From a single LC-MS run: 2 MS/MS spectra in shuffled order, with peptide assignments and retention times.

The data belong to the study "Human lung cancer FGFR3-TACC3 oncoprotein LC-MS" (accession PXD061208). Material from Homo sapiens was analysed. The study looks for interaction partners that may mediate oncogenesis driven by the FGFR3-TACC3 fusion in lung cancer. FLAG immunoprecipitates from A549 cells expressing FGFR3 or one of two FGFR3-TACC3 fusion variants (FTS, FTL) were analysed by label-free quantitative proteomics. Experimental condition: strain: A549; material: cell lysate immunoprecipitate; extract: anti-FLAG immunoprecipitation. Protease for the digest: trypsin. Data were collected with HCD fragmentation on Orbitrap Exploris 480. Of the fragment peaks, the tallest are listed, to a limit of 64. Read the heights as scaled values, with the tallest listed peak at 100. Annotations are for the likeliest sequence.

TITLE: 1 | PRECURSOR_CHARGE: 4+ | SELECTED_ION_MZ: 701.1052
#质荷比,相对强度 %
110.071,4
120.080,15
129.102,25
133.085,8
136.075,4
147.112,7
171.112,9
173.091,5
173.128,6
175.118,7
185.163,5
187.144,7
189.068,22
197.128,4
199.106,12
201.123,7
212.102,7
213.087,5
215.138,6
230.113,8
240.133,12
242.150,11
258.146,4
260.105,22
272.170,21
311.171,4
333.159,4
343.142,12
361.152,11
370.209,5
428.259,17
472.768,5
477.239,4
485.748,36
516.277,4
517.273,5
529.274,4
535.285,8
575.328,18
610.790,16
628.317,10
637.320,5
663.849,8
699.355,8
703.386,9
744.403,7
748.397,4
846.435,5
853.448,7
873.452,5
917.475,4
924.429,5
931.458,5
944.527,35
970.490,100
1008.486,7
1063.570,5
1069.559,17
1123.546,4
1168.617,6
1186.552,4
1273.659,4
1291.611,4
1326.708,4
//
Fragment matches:
- y1 +R, 175.118
- y2 +P, 272.170
- y6, 744.403
- y7 +E, 873.452
- y8 +P, 970.490
- y8++, 485.748
- y9 +V, 1069.559
- y9++, 535.285
- y10 +V, 1168.617
- y12 +GT, 1326.708
- y12++, 663.849
- y21+++, 748.397
- b2 +MG, 189.068
- b3 +A, 260.105
- b4 +T, 361.152
- b9, 931.458
- b13, 1291.611
- y8-NH3++, 477.239
- b4-H2O, 343.142
- a4, 333.159
- int(TP-CO), 171.112
- int(AT), 173.091
- int(TV-CO), 173.128
- int(VP), 197.128
- int(TP), 199.106
- int(TV), 201.123
- int(GAT-H2O), 212.102
- int(GAT), 230.113
- int(KE-H2O), 240.133
- int(IAG), 242.150
- int(KE), 258.146
- immonium F, 120.080
Suggested sequence: MGATPTPFKSTGDIAGTVVPETNKEPR (99%)
tR = 34.3 min

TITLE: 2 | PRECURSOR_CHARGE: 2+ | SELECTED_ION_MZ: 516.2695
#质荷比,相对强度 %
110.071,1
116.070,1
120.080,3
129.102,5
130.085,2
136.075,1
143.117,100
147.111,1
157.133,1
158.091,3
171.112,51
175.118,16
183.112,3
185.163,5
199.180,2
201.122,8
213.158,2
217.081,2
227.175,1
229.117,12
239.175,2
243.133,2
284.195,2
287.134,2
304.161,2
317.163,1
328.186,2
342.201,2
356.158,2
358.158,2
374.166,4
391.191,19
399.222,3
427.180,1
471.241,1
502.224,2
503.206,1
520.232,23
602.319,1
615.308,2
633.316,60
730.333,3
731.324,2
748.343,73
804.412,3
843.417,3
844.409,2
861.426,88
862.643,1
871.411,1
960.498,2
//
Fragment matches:
- y1 +R, 175.118
- y2 +E, 304.161
- y3 +S, 391.191
- y4 +E, 520.232
- y5 +L, 633.316
- y5++, 317.163
- y6 +D, 748.343
- y7 +L, 861.426
- y8 +V, 960.498
- b2 +AV, 171.112
- b3 +L, 284.195
- b4 +D, 399.222
- y1-NH3, 158.091
- y2-NH3, 287.134
- y3-NH3, 374.166
- y4-H2O, 502.224
- y4-NH3, 503.206
- y5-H2O, 615.308
- y6-H2O, 730.333
- y7-H2O, 843.417
- a2, 143.117
- int(VL-CO), 185.163
- int(LD-CO), 201.122
- int(VL), 213.158
- int(ES), 217.081
- int(LD), 229.117
- int(LE), 243.133
- int(VLD), 328.186
- int(LDL), 342.201
- int(DLE), 358.158
- int(LDLE), 471.241
Suggested sequence: AVLDLESER (99%)
tR = 29.4 min